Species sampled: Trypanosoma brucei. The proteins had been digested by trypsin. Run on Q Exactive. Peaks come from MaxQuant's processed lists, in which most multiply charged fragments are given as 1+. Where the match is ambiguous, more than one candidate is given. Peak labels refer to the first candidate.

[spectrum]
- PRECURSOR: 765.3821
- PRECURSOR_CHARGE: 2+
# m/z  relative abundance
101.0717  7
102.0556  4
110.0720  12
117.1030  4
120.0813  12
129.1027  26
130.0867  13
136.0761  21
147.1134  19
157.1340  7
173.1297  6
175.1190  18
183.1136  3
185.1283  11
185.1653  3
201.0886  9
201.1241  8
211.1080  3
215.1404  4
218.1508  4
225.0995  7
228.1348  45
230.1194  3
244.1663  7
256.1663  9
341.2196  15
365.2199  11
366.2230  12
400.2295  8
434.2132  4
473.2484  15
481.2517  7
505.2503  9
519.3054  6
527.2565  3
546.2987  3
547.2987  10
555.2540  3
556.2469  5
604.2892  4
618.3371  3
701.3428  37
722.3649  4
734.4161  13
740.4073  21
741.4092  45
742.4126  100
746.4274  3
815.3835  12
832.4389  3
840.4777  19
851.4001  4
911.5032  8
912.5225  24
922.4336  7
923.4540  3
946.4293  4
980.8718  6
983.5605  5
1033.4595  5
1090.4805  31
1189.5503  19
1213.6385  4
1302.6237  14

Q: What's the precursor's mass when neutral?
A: With 1.00728 as the proton mass, (m/z − 1.00728) × 2 = 1528.750 Da.

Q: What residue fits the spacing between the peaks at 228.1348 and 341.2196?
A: The gap amounts to 113.0848; the matching residue is leucine or isoleucine (L/I) at residue mass 113.0841.

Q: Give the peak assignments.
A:
* 175.12 = y1
* 604.29 = y6
* 701.34 = y7
* 815.38 = y8
* 946.43 = y9
* 1033.46 = y10
* 1090.48 = y11
* 1189.55 = y12
* 1302.62 = y13
* 228.13 = b2
* 341.22 = b3
* 211.11 = b2-NH3
* 101.07 = immonium Q

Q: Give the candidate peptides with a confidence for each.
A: VQIVGSMNPPGSMGR (confident)

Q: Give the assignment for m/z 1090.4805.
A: m/z 1090.4805 = y11; the last 11 residues (GSMNPPGSMGR), charge 1+.

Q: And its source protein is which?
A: Cytoplasmic dynein 2 heavy chain 1 (Tb04.5D20.720, D6XEZ2), residues 2368 to 2382 (shared; other genes: 1).